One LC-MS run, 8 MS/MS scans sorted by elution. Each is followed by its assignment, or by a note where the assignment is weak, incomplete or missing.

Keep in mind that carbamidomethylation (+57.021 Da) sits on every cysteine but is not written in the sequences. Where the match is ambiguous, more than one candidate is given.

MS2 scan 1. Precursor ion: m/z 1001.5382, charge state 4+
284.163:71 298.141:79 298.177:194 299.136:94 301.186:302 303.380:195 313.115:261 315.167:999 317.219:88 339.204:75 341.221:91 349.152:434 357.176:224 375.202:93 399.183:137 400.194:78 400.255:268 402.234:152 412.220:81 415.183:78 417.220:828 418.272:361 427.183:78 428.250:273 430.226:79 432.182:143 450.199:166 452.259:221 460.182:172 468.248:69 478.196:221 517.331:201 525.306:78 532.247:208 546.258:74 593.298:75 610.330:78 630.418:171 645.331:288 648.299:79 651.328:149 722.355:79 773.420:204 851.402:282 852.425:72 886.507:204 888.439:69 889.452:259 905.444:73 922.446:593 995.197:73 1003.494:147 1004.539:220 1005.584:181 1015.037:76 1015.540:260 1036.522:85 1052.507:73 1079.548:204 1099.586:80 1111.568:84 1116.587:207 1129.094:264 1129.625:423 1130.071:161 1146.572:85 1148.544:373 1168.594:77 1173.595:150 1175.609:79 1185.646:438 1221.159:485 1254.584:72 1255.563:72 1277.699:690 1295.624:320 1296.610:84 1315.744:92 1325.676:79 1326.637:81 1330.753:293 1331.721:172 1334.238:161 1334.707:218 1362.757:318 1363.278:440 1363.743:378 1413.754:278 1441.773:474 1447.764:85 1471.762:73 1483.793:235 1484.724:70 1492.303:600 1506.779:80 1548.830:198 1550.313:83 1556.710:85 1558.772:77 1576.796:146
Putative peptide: SLNIESNFITGTGILALVEALRENDTLTEIKIDNQR isolated at M+2
Confidence in the match: probable
Labelled peaks: y3 417.220 | y4 532.247 | y5 645.331 | y6 773.420 | y7 886.507 | y8 1015.540 | y9 1116.587 | y11 1330.753 | y17^2+ 1015.037 | y18^2+ 1079.548 | y19^2+ 1129.094 | y20^2+ 1185.646 | y21^2+ 1221.159 | y22^2+ 1277.699 | y23^2+ 1334.238 | y24^2+ 1362.757 | y26^2+ 1441.773 | y27^2+ 1492.303 | y27^3+ 995.197 | y28^2+ 1548.830 | b3 315.167 | b4 428.250 | b8 905.444 | b14 1447.764 | y3-NH3 400.194 | y9-NH3 1099.586 | y27-NH3^2+ 1483.793 | b3-NH3 298.141 | a4 400.255 | internal LNI 341.221 | internal SNF 349.152 | internal NIE 357.176 | internal NFI 375.202 | internal ESNF 478.196

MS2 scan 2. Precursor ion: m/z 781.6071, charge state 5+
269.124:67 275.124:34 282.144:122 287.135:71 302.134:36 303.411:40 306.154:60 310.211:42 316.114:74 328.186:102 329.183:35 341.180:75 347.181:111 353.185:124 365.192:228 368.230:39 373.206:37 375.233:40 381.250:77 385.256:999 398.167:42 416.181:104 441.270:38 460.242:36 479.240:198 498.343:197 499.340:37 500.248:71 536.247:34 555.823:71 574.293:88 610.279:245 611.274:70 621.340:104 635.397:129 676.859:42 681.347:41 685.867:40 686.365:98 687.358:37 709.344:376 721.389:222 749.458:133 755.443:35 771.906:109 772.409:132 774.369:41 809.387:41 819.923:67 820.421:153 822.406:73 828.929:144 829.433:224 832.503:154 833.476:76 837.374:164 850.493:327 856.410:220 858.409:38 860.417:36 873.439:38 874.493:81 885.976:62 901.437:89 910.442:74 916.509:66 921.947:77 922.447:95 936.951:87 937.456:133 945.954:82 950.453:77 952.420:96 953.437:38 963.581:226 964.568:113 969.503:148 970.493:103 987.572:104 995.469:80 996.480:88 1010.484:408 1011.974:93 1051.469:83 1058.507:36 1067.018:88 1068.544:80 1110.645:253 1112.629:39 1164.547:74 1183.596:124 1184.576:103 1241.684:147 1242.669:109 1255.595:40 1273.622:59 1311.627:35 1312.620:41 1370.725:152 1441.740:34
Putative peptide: NLHNMVFIVDPAHETTAELINTAEMFLTNHIPLR isolated at M+2
Confidence in the match: probable
Alternative assignments: NLHNMVFIVDPAHETTAELIN(deam)TAEMFLTNHIPLR isolated at M+1 [outside chance]
The 1 Da shift has two readings: isotope or deamidation.
Labelled peaks under the best match: y3 385.256 | y4 498.343 | y5 635.397 | y7 850.493 | y8 963.581 | y9 1110.645 | y9^2+ 555.823 | y10 1241.684 | y10^2+ 621.340 | y11 1370.725 | y11^2+ 685.867 | y12 1441.740 | y12^2+ 721.389 | y13^2+ 771.906 | y14^2+ 828.929 | b3 365.192 | b4 479.240 | b5 610.279 | b6 709.344 | b7 856.410 | b8 969.503 | b10 1183.596 | b14^2+ 809.387 | b16^2+ 910.442 | b17^2+ 945.954 | b18^2+ 1010.484 | b19^2+ 1067.018 | y3-NH3 368.230 | y7-NH3 833.476 | y11-H2O^2+ 676.859 | y14-H2O^2+ 819.923 | y14-NH3^2+ 820.421 | b3-H2O 347.181 | b16-H2O^2+ 901.437 | b17-H2O^2+ 936.951 | b17-NH3^2+ 937.456 | b19-NH3^2+ 1058.507 | a6 681.347 | internal NTA-H2O 269.124 | internal NTA 287.135 | internal TAE 302.134 | internal PAH 306.154 | internal IVD 328.186 | internal INT 329.183 | internal NTAE 416.181 | internal PAHET 536.247 | y11^2+ 13C 686.365 | y13^2+ 13C 772.409 | y14^2+ 13C 829.433

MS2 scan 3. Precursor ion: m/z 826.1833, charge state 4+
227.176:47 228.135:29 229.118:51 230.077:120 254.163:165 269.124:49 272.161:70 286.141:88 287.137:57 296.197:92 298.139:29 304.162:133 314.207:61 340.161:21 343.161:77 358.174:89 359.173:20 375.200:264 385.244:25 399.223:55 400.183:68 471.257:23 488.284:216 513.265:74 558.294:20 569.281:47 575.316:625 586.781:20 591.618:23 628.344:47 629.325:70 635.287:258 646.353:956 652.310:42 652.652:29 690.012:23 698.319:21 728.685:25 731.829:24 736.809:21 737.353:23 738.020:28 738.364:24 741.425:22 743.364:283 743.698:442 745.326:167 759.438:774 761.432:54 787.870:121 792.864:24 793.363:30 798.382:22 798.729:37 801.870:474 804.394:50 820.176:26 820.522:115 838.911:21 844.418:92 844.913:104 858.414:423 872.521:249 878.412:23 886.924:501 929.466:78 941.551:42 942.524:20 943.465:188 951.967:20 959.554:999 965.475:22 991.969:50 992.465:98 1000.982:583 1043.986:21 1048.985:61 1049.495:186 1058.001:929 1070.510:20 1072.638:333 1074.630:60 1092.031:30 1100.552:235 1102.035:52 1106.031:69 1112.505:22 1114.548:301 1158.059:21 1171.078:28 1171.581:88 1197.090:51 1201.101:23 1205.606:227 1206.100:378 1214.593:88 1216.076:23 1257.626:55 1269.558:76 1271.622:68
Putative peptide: RPWEEGNREDGYLLGLDNLISILASLAER isolated at M+2
Confidence in the match: secure
Labelled peaks: y2 304.162 | y3 375.200 | y4 488.284 | y5 575.316 | y6 646.353 | y7 759.438 | y8 872.521 | y9 959.554 | y10 1072.638 | b2 254.163 | b4 569.281 | b10 1269.558 | b10^2+ 635.287 | b12^2+ 745.326 | b13^2+ 801.870 | b14^2+ 858.414 | b15^2+ 886.924 | b15^3+ 591.618 | b16^2+ 943.465 | b17^2+ 1000.982 | b18^2+ 1058.001 | b19^2+ 1114.548 | b19^3+ 743.364 | b20^2+ 1171.078 | b21^2+ 1214.593 | y2-NH3 287.137 | y3-NH3 358.174 | y4-NH3 471.257 | y5-NH3 558.294 | y6-H2O 628.344 | y6-NH3 629.325 | y7-H2O 741.425 | y9-H2O 941.551 | y9-NH3 942.524 | b12-NH3^2+ 736.809 | b13-H2O^2+ 792.864 | b13-NH3^2+ 793.363 | b15-NH3^2+ 878.412 | b17-H2O^2+ 991.969 | b17-NH3^2+ 992.465 | b18-NH3^2+ 1049.495 | b19-NH3^2+ 1106.031 | b21-H2O^2+ 1205.606 | internal LL 227.176 | internal NL 228.135 | internal LD 229.118 | internal DN 230.077 | internal LAS 272.161 | internal GLD 286.141 | internal LIS-H2O 296.197 | internal LIS 314.207 | internal LDN 343.161 | internal SILA 385.244 | internal LGLD 399.223 | internal GLDN 400.183 | b19^3+ 13C 743.698 | b20^2+ 13C 1171.581 | b21-H2O^2+ 13C 1206.100

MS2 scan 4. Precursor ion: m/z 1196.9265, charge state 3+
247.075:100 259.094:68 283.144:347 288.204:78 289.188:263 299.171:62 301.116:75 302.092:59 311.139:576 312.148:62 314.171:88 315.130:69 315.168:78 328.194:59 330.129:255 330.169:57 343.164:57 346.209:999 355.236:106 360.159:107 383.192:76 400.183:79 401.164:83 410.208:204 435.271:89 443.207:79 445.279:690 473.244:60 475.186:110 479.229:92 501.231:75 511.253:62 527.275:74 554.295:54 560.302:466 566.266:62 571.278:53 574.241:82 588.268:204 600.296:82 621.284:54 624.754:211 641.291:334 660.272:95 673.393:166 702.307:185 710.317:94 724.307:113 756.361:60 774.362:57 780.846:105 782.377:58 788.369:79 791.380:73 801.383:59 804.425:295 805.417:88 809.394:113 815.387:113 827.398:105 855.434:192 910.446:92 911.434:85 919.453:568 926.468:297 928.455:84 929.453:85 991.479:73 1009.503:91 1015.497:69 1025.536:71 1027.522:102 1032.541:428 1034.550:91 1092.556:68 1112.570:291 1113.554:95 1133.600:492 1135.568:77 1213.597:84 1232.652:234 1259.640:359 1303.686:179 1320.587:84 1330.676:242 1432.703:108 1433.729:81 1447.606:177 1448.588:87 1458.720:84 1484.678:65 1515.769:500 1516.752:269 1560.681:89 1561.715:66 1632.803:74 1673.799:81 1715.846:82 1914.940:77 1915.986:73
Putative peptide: MICHVFESEDAQLIAQSIGQAFSVAYQEFLR isolated at M+1
Confidence in the match: probable
Labelled peaks: y2 288.204 | y3 435.271 | y6 855.434 | y7 926.468 | y8 1025.536 | y9 1112.570 | y10 1259.640 | y11 1330.676 | y12 1458.720 | y13 1515.769 | y15 1715.846 | y17 1914.940 | b5 641.291 | b6 788.369 | b10^2+ 624.754 | b11^2+ 660.272 | b12 1447.606 | b12^2+ 724.307 | b13 1560.681 | b13^2+ 780.846 | b14 1673.799 | b5-H2O^2+ 312.148 | internal IGQ 299.171 | internal DAQ 315.130 | internal QLI 355.236

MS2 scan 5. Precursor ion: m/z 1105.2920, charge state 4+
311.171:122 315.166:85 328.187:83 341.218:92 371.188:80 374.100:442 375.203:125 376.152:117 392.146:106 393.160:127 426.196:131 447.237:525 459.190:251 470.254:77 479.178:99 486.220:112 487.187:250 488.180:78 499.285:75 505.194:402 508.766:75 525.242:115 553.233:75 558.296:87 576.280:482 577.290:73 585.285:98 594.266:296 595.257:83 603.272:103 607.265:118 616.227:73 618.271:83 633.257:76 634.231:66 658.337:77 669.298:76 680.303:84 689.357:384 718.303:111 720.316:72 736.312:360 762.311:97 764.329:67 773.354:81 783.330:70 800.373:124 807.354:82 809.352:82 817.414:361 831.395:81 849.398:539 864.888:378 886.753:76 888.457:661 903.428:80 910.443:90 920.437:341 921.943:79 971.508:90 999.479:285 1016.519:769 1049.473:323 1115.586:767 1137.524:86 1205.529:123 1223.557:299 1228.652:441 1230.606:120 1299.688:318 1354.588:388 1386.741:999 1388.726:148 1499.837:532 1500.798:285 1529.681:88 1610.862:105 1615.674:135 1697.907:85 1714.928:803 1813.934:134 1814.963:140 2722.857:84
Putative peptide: FDESKEIAESSMFNLLEM(ox)DIEQVSQLSALVQAQLEYHK isolated at M+2
Confidence in the match: probable
Labelled peaks: y3 447.237 | y4 576.280 | y5 689.357 | y6 817.414 | y7 888.457 | y8 1016.519 | y8^2+ 508.766 | y9 1115.586 | y9^2+ 558.296 | y10 1228.652 | y11 1299.688 | y12 1386.741 | y13 1499.837 | y15 1714.928 | y17^2+ 971.508 | b3 392.146 | b4 479.178 | b5 607.265 | b6 736.312 | b7 849.398 | b8 920.437 | b9 1049.473 | b9^2+ 525.242 | b11 1223.557 | b12 1354.588 | b14 1615.674 | b15^2+ 864.888 | y8-NH3 999.479 | y14-NH3 1610.862 | y15-NH3 1697.907 | b6-H2O 718.303 | b7-H2O 831.395 | b11-H2O 1205.529 | b11-H2O^2+ 603.272 | internal QVS 315.166 | internal NLL 341.218 | internal FNL 375.203 | internal M(ox)DI 376.152 | internal MFN 393.160 | internal DIEQ 486.220 | internal LEM(ox)D 505.194

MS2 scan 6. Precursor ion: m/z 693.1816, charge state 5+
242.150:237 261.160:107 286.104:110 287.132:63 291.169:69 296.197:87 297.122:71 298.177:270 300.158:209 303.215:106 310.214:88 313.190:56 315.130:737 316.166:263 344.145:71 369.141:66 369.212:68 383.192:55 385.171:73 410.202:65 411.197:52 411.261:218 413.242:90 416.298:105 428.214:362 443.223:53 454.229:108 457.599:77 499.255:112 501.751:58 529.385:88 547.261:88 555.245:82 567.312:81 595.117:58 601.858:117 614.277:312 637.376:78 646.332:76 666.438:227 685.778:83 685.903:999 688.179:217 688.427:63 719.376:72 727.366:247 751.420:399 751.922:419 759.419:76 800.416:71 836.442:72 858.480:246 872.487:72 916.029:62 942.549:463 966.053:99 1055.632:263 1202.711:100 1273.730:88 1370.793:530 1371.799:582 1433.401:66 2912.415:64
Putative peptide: DAQIADILSTSESVVTITIMPAFIFEHIIKR isolated at M+3
Confidence in the match: secure
Labelled peaks: y2 303.215 | y3 416.298 | y4 529.385 | y5 666.438 | y7 942.549 | y8 1055.632 | y9 1202.711 | y9^2+ 601.858 | y10 1273.730 | y10^2+ 637.376 | y11 1370.793 | y11^2+ 685.903 | y11^3+ 457.599 | y12^2+ 751.420 | y14^2+ 858.480 | b3 315.130 | b4 428.214 | b5 499.255 | b6 614.277 | b7 727.366 | b3-H2O 297.122 | b4-H2O 410.202 | a3 287.132 | internal QI 242.150 | internal FI 261.160 | internal PAF 316.166 | internal IADI 413.242 | y12^2+ 13C 751.922 | y11 13C 1371.799

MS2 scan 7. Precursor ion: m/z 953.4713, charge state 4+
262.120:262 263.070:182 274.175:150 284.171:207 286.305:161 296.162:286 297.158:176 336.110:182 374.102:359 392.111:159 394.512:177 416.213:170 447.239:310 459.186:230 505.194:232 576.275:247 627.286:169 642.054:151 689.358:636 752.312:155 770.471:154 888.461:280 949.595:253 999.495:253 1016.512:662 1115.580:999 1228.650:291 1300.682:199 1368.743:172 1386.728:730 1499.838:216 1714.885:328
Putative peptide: EIAESSM(ox)FNLLEMDIEQVSQLSALVQAQLEYHK isolated at M+1
Confidence in the match: outside chance
Alternative assignments: EIAESSMFNLLEM(ox)DIEQVSQLSALVQAQLEYHK isolated at M+1 [outside chance]; EIAESSM(ox)FN(deam)LLEMDIEQVSQLSALVQAQLEYHK [outside chance]
Labelled peaks under the best match: y2 284.171 | y3 447.239 | y4 576.275 | y5 689.358 | y7 888.461 | y8 1016.512 | y9 1115.580 | y10 1228.650 | y12 1386.728 | y13 1499.838 | y15 1714.885 | y8-NH3 999.495 | y12-H2O 1368.743 | b3-H2O 296.162 | internal FN 262.120 | internal SQLS 416.213

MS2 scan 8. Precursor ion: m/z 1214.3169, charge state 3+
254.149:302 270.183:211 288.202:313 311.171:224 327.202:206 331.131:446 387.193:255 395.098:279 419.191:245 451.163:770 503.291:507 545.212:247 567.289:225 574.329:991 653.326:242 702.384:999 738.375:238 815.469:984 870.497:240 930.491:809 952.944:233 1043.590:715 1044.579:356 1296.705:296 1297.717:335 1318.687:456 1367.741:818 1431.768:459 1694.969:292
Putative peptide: AYTTQSLASVAYLINTLANNVLQM(ox)LDIQASQLR isolated at M+1
Confidence in the match: favoured
Alternative assignments: AYTTQSLASVAYLIN(deam)TLANNVLQM(ox)LDIQASQLR [outside chance]; AYTTQSLASVAYLINTLANN(deam)VLQM(ox)LDIQASQLR [outside chance]; AYTTQSLASVAYLINTLAN(deam)NVLQM(ox)LDIQASQLR [outside chance]
The 1 Da shift has two readings: isotope or deamidation.
Labelled peaks under the best match: y2 288.202 | y4 503.291 | y5 574.329 | y6 702.384 | y7 815.469 | y8 930.491 | y9 1043.590 | y11 1318.687 | y12 1431.768 | b4-H2O 419.191 | internal NVL 327.202

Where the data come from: The sample was prepared from Felis catus. Resource study building a PeptideAtlas of the domestic cat proteome from immortalized feline cell lines, several tissues and serum using DDA proteomics. Tissues come from a single healthy cat, acquired as technical replicate runs; the aim is identification coverage, not comparison between groups. Tissue homogenized in 8 M urea, reduced (TCEP), alkylated (iodoacetamide), trypsin digested, C18 cleaned; nanoLC DDA on Q Exactive HF, mostly 4 h gradients, three replicate runs per tissue. Recorded for this sample: material: brain tissue; health: healthy. Peptides were generated by digestion with trypsin. Mass spectrometer: Q Exactive HF. Fragmentation method: HCD.